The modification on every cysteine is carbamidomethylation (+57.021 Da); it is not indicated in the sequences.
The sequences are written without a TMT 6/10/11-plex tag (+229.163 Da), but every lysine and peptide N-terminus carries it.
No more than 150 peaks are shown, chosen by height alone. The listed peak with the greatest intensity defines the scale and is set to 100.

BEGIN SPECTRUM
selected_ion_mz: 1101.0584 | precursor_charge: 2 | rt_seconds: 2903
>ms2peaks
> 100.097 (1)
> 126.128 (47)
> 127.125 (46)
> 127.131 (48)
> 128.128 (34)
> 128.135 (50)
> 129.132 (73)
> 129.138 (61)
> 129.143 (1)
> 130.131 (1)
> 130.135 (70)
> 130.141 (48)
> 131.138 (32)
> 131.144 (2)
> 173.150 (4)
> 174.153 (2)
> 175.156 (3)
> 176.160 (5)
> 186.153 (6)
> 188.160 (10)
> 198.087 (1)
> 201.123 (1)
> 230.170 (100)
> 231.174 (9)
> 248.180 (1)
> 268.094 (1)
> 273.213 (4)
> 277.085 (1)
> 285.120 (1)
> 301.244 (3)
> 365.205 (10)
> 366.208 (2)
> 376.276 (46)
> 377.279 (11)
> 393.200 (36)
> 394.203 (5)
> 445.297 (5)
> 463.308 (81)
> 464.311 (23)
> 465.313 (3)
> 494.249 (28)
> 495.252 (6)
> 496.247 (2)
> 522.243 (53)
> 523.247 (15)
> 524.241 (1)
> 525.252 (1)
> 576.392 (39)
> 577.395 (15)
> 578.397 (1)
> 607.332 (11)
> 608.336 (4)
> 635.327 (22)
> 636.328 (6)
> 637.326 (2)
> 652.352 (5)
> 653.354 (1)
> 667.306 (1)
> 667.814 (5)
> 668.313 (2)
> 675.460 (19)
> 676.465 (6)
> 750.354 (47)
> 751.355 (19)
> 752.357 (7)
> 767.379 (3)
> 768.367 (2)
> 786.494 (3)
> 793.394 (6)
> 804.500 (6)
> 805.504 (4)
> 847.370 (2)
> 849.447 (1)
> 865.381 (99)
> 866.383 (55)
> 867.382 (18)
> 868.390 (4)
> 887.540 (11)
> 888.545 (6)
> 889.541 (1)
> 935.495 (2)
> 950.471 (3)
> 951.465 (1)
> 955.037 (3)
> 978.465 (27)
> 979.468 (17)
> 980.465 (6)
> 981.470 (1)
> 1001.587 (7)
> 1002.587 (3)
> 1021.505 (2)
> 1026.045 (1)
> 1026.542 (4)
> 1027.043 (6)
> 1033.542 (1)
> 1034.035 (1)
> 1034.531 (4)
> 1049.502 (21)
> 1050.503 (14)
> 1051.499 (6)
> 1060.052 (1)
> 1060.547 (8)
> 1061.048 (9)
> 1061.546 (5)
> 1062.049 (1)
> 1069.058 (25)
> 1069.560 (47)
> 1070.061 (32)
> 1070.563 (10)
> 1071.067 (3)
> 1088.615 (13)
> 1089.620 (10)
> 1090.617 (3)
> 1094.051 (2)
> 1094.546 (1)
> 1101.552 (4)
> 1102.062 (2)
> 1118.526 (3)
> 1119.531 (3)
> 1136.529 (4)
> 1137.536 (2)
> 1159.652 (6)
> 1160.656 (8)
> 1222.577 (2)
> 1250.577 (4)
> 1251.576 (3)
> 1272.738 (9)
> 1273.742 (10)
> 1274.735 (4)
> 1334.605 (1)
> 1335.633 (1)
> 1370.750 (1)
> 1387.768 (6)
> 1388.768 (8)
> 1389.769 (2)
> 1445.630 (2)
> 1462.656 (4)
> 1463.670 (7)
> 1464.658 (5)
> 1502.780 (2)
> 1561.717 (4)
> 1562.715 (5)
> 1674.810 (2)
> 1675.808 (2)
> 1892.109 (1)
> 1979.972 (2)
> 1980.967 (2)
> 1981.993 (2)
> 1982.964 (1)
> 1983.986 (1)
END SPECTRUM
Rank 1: M(diox)EIDDLASNM(ox)EVISK
Probability: 90%
Modifications: dioxidation on M1 and oxidation on M10 | Mass error: +0.6 ppm | Explained intensity: 92% | Protein's organism: Mus musculus | Precursor neutral mass: 2200.102 Da | Residues whose order the peaks leave open: none
What each peak is: 126.128 reporter ion | 127.125 reporter ion | 127.131 reporter ion | 128.128 reporter ion | 128.135 reporter ion | 129.132 reporter ion | 129.138 reporter ion | 129.143 reporter ion | 130.131 reporter ion | 130.135 reporter ion | 130.141 reporter ion | 131.138 reporter ion | 131.144 reporter ion | 201.123 internal IS | 230.170 cleaved tag | 231.174 cleaved tag iso1 | 277.085 internal M(ox)E | 365.205 a1+ | 366.208 a1+ iso1 | 376.276 y1+ | 377.279 y1+ iso1 | 393.200 b1+ | 394.203 b1+ iso1 | 445.297 y2-H2O+ | 463.308 y2+ | 464.311 y2+ iso1 | 465.313 y2+ iso2 | 494.249 a2+ | 495.252 a2+ iso1 | 522.243 b2+ | 523.247 b2+ iso1 | 576.392 y3+ | 577.395 y3+ iso1 | 578.397 y3+ iso2 | 607.332 a3+ | 608.336 a3+ iso1 | 635.327 b3+ | 636.328 b3+ iso1 | 637.326 b3+ iso2 | 675.460 y4+ | 676.465 y4+ iso1 | 750.354 b4+ | 751.355 b4+ iso1 | 752.357 b4+ iso2 | 786.494 y5-H2O+ | 804.500 y5+ | 805.504 y5+ iso1 | 847.370 b5-H2O+ | 865.381 b5+ | 866.383 b5+ iso1 | 867.382 b5+ iso2 | 868.390 b5+ iso3 | 887.540 y6-CH4SO+ | 888.545 y6-CH4SO+ iso1 | 889.541 y6-CH4SO+ iso2 | 950.471 a6+ | 978.465 b6+ | 979.468 b6+ iso1 | 980.465 b6+ iso2 | 981.470 b6+ iso3 | 1001.587 y7-CH4SO+ | 1002.587 y7-CH4SO+ iso1 | 1021.505 a7+ | 1049.502 b7+ | 1050.503 b7+ iso1 | 1051.499 b7+ iso2 | 1069.058 parent-CH4SO++ | 1069.560 parent-CH4SO++ iso1 | 1070.061 parent-CH4SO++ iso2 | 1070.563 parent-CH4SO++ iso3 | 1088.615 y8-CH4SO+ | 1089.620 y8-CH4SO+ iso1 | 1090.617 y8-CH4SO+ iso2 | 1118.526 b8-H2O+ | 1119.531 b8-H2O+ iso1 | 1136.529 b8+ | 1137.536 b8+ iso1 | 1159.652 y9-CH4SO+ | 1160.656 y9-CH4SO+ iso1 | 1222.577 a9+ | 1250.577 b9+ | 1251.576 b9+ iso1 | 1272.738 y10-CH4SO+ | 1273.742 y10-CH4SO+ iso1 | 1274.735 y10-CH4SO+ iso2 | 1387.768 y11-CH4SO+ | 1388.768 y11-CH4SO+ iso1 | 1389.769 y11-CH4SO+ iso2 | 1462.656 b11-CH4SO+ | 1463.670 b11-CH4SO+ iso1 | 1502.780 y12-CH4SO+ | 1561.717 b12-CH4SO+ | 1562.715 b12-CH4SO+ iso1 | 1674.810 b13-CH4SO+ | 1675.808 b13-CH4SO+ iso1

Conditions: This one is from Mus musculus. Digestion protease: trypsin. Fragmentation by HCD; spectra measured on Q Exactive.